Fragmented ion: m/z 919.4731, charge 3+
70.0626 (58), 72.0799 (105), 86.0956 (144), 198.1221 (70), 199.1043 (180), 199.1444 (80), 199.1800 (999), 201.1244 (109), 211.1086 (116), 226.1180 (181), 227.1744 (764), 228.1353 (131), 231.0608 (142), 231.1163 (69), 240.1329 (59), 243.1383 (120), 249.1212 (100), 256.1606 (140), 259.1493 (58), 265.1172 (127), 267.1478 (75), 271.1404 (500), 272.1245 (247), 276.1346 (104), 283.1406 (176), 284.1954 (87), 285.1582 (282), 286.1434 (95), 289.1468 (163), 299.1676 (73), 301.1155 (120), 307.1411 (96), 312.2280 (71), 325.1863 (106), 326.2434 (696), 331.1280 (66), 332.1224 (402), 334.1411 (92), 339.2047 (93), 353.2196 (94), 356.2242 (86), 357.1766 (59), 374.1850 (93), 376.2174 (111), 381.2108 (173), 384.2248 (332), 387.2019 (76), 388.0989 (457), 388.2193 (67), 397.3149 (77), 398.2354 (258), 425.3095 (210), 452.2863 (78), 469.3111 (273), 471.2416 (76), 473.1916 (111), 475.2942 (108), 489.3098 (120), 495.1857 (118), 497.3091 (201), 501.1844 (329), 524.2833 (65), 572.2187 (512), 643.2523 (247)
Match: LLGNVLVC(+57.02)VLAHHFGHDFNPQVQAA (leaning)
Fragment ions:
* 199.1800 = a2
* 227.1744 = b2
* 271.1404 = y3-H2O
* 384.2248 = internal LGNV
* 469.3111 = a5
* 398.2354 = b4
* 272.1245 = y3-NH3
* 497.3091 = b5
* 381.2108 = b4-NH3
* 289.1468 = y3
* 86.0956 = imm. L/I
* 325.1863 = internal PQV
* 72.0799 = imm. V
* 284.1954 = b3
* 299.1676 = internal VQA
* 312.2280 = internal VLV
* 388.2193 = y4
* 524.2833 = internal PQVQA
* 70.0626 = imm. P

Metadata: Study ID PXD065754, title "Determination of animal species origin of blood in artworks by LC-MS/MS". Experimental condition: extract: tryptic peptide digest. Proteolysis: trypsin. Instrument used: timsTOF HT.